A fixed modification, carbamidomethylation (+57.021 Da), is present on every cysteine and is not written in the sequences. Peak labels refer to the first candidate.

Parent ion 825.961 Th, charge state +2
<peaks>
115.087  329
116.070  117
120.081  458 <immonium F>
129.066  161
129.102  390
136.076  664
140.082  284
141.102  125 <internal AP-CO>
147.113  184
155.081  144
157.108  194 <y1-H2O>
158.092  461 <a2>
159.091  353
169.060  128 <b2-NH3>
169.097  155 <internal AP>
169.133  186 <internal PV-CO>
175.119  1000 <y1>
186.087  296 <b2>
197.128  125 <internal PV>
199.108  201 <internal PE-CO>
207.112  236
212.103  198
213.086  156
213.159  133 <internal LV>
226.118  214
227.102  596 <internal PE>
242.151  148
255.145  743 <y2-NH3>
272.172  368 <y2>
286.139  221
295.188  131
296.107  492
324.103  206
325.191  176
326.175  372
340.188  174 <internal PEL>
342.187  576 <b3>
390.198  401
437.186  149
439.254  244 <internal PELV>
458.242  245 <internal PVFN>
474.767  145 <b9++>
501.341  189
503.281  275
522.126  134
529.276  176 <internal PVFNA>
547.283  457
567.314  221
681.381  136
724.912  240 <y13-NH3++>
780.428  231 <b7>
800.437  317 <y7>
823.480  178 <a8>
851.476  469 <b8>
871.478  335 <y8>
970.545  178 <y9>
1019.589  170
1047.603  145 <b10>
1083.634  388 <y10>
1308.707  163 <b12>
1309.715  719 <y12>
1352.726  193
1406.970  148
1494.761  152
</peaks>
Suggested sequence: ANRPELVAPVFNAPR (confidence 99%)
Modifications: none
Molecular formula: C74H119N23O20
Share of listed intensity explained: 56%
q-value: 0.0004
Residues the ladder does not order: A1-N2, P4-E5, F11-N12

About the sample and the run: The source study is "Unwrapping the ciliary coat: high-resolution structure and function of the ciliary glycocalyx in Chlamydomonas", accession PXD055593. Derived from Chlamydomonas reinhardtii. Experimental condition: strain: M32; genotype: wild type; material: isolated cilia. Protease for the digest: trypsin. Tandem mass spectra were obtained on Q Exactive HF by means of HCD fragmentation.